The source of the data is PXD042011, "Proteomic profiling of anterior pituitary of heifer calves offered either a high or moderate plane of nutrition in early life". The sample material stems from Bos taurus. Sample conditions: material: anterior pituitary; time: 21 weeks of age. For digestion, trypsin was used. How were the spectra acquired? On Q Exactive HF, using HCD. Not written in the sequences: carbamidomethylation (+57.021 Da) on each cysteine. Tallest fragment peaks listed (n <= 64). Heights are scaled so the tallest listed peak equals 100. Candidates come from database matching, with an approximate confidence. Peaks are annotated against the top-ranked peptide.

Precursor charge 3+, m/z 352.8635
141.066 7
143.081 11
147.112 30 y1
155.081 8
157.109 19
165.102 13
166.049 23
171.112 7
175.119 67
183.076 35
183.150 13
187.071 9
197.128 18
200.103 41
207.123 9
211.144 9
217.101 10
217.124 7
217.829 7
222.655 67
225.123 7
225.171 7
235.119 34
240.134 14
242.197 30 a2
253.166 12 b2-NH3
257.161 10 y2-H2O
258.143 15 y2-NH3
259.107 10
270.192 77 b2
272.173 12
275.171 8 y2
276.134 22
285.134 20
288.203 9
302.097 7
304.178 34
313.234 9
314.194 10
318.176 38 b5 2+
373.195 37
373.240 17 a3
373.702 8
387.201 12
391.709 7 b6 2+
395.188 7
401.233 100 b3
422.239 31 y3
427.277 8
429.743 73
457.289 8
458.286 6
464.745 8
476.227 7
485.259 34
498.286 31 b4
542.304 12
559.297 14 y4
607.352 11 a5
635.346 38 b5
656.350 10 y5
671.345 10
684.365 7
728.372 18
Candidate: RIMPHFQK
Confidence: 99%
Chemical formula: C48H77N15O10S | Calculated monoisotopic mass: 1055.5699 Da | Mass error: -1.1 ppm | Matched intensity: 37% | Cleavages seen: 6 of 7 | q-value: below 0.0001 | Protein match: Protein disulfide-isomerase A5 (PDIA5, Q2KIL5) | Protein positions: 189-196 | Precursor neutral mass: 1055.569 Da | Residues whose order the peaks leave open: R1-I2